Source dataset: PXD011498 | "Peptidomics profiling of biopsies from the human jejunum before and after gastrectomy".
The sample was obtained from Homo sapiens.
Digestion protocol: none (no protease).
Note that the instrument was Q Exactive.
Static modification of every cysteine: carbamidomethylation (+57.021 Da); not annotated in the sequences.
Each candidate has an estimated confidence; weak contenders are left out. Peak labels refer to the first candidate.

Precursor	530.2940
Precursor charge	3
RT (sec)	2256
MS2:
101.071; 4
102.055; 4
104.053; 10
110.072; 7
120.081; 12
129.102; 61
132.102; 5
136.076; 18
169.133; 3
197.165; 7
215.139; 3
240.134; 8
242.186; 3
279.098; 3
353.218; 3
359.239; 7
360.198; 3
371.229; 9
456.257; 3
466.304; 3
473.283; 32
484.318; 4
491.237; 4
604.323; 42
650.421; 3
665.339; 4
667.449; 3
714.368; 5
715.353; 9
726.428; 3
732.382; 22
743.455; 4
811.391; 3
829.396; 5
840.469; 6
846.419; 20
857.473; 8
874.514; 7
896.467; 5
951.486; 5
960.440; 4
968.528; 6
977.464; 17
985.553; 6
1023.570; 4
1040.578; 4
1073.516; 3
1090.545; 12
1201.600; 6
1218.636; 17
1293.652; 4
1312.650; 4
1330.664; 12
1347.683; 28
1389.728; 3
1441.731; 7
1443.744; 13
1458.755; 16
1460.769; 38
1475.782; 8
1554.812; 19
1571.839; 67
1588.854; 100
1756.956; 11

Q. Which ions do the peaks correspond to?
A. 132.10 (y(1) +L), 359.24 (y(3) +AR), 473.28 (y(4) +N), 604.32 (y(5) +M), 732.38 (y(6) +Q), 846.42 (y(7) +N), 977.46 (y(8) +M), 1090.55 (y(9) +L), 1218.64 (y(10) +K), 1347.68 (y(11) +E), 1460.77 (y(12) +L), 242.19 (b(2) +KL), 371.23 (b(3) +E), 743.46 (b(6) +KLM), 985.55 (b(8) +NQ), 456.26 (y(4)-NH3), 715.35 (y(6)-NH3), 829.40 (y(7)-NH3), 960.44 (y(8)-NH3), 1073.52 (y(9)-NH3), 1330.66 (y(11)-NH3), 665.34 (y(11)-H2O²⁺), 1443.74 (y(12)-NH3), 353.22 (b(3)-H2O), 726.43 (b(6)-NH3), 840.47 (b(7)-NH3), 968.53 (b(8)-NH3), 1588.85 (precursor), 101.07 (imm Q), 102.06 (imm E), 104.05 (imm M)

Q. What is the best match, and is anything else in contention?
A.
#1 KLEKLMNQMNARL (99%)

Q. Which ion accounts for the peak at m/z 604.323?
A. That's y(5) at m/z 604.323, in other words the last 5 residues (MNARL), charge 1+.

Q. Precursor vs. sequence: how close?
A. We calculate m/z 530.2936, so the error is +0.8 ppm.

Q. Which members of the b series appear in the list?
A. b2, b3, b6 and b8.

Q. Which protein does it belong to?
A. Hydroxysteroid dehydrogenase-like protein 2 (HSDL2, Q6YN16), residues 406 to 418.